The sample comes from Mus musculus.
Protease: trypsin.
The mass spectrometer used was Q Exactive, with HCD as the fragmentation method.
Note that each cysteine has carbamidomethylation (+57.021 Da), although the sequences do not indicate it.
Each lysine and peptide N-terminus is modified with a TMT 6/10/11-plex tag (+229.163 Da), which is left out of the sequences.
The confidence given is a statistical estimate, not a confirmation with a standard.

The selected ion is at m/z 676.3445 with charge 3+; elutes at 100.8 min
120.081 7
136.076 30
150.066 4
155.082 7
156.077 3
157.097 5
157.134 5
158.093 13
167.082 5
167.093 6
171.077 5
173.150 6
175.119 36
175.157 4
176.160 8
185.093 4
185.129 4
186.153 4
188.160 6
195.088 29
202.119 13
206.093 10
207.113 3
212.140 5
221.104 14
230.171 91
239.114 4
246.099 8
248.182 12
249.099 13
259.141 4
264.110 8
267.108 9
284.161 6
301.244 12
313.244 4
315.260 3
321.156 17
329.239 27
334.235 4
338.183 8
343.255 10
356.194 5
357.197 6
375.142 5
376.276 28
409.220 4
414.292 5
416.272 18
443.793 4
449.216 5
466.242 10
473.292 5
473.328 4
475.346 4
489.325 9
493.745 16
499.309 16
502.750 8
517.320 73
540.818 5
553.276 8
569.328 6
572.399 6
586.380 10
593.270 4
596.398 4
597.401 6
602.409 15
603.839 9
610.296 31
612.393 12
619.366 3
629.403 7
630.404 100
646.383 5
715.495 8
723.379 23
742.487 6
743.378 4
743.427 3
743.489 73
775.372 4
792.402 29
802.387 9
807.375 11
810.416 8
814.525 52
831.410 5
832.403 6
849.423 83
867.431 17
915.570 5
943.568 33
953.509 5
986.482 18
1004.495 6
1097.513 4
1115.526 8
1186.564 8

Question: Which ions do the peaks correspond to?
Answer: 175.119 = y1+, 338.183 = y2+, 409.220 = y3+, 466.242 = y4+, 553.276 = y5+, 610.296 = y6+, 723.379 = y7+, 329.239 = b1+, 416.272 = b2+, 517.320 = b3+, 630.404 = b4+, 743.489 = b5+, 814.525 = b6+, 943.568 = b7+, 540.818 = b8++, 569.328 = b9++, 158.093 = y1-NH3+, 321.156 = y2-NH3+, 449.216 = y4-NH3+, 593.270 = y6-NH3+, 792.402 = y8-H3PO4+, 849.423 = y9-H3PO4+, 986.482 = y10-H3PO4+, 493.745 = y10-H3PO4++, 1115.526 = y11-H3PO4+, 1186.564 = y12-H3PO4+, 499.309 = b3-H2O+, 612.393 = b4-H2O+, 603.839 = b10-H3PO4++, 301.244 = a1+, 489.325 = a3+, 602.409 = a4+, 715.495 = a5+, 915.570 = a7+, 157.134 = int. LA-CO, 167.093 = int. HG-CO, 185.129 = int. LA, 195.088 = int. HG, 239.114 = int. EH-CO, 249.099 = int. EH-H2O, 267.108 = int. EH, 136.076 = imm(Y), 230.171 = tag ion

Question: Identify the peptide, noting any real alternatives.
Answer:
1) VSTLLAEHGS[Phospho]LGSGAYR [confident, 99%]

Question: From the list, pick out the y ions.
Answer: y1, y2, y3, y4, y5, y6 and y7.